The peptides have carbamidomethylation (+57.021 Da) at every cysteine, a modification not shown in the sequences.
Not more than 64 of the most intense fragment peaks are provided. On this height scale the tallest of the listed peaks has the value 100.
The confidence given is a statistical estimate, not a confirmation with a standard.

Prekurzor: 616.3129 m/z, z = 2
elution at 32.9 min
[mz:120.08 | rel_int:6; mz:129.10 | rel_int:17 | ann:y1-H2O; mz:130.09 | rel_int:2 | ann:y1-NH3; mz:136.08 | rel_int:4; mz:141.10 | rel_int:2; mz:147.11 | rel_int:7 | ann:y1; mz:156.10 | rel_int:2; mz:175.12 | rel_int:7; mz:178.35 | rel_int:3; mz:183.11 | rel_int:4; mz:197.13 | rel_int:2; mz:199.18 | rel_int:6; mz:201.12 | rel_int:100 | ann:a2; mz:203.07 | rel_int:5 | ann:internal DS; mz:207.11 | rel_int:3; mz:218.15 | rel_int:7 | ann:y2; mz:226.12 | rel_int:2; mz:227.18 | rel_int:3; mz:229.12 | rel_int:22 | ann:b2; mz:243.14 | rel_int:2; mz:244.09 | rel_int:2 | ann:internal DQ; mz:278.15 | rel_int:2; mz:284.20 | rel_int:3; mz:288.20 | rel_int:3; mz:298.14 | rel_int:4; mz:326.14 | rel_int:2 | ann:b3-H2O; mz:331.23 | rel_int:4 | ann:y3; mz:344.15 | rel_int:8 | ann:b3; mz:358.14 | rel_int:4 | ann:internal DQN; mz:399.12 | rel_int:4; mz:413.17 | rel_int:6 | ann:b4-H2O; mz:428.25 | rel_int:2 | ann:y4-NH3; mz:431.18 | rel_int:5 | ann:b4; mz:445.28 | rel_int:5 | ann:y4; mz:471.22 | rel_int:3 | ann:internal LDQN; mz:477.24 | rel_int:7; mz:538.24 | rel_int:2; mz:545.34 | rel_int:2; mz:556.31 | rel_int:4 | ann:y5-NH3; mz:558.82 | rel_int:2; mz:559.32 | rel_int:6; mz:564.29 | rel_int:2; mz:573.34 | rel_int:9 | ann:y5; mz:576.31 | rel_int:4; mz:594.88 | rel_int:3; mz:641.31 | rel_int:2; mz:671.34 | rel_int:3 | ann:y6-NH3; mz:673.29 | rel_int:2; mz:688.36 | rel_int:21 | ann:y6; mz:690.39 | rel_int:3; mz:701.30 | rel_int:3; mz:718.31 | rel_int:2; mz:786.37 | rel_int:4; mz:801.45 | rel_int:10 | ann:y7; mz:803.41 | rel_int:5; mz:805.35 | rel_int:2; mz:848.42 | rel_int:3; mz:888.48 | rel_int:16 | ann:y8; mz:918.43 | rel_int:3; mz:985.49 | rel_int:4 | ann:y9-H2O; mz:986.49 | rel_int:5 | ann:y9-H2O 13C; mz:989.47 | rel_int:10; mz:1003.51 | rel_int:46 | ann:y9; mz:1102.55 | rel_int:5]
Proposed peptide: DLDSLDQNLAK
Posterior probability: 0.50
Other possibilities: DIDSLDQNLAK 0.50
Mass alone cannot separate the I and L versions.
Observed mass: 1230.611 Da

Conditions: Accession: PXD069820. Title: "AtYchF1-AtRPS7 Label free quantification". The origin of the sample is Arabidopsis thaliana. Sample conditions: material: whole seedlings; time: 11 days old. Digestion protease: trypsin. Which instrument and fragmentation? Orbitrap Fusion Lumos and HCD.